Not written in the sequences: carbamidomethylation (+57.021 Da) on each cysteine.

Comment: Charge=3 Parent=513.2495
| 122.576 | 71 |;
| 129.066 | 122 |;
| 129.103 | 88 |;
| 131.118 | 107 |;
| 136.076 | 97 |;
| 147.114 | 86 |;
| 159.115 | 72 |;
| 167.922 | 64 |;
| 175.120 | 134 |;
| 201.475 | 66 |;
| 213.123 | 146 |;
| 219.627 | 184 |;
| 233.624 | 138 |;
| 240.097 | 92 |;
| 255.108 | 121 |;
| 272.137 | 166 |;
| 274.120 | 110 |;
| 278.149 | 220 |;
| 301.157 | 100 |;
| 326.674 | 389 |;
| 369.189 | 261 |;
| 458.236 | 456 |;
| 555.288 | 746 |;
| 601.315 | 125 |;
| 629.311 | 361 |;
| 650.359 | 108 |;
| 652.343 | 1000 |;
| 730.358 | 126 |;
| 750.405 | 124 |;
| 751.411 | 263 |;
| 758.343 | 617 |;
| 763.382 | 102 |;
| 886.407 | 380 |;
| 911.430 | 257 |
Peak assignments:
* 175.12 = y1 +R
* 458.24 = y4 +PGE
* 555.29 = y5 +P
* 278.15 = y5^2
* 652.34 = y6 +P
* 326.67 = y6^2
* 272.14 = b2 +DR
* 369.19 = b3 +P
* 233.62 = b4^2 +P
* 629.31 = b5 +Y
* 758.34 = b6 +E
* 886.41 = b7 +Q
* 763.38 = y7-NH3
* 255.11 = b2-NH3
* 730.36 = a6
* 136.08 = immonium Y
Matches: {"DRPPYEQPPPGER": "very high, 99%"}
Mods: none
Elemental formula: C67H100N20O22
Monoisotopic mass: 1536.7321 Da
Precursor error: -3.5 ppm
Intensity explained: 71%
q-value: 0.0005
Protein: DNA, SC011 (AO090011000139, Q2U177)
Residues: 97-109
Species: Aspergillus oryzae
Observed mass: 1536.727 Da
Cleavage: one end was not made by the enzyme
Order taken from the database: D1-R2, P10-E12

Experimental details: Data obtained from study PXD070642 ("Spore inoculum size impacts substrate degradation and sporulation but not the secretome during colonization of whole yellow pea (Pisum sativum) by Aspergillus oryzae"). The study covers Lathyrus oleraceus and Aspergillus oryzae RIB40. Recorded for this sample: material: aqueous extract of colonized pea; time: 7 days; medium: whole yellow pea (solid-state fermentation). Digest: trypsin. The mass spectrometer used for acquisition was Orbitrap Exploris 480.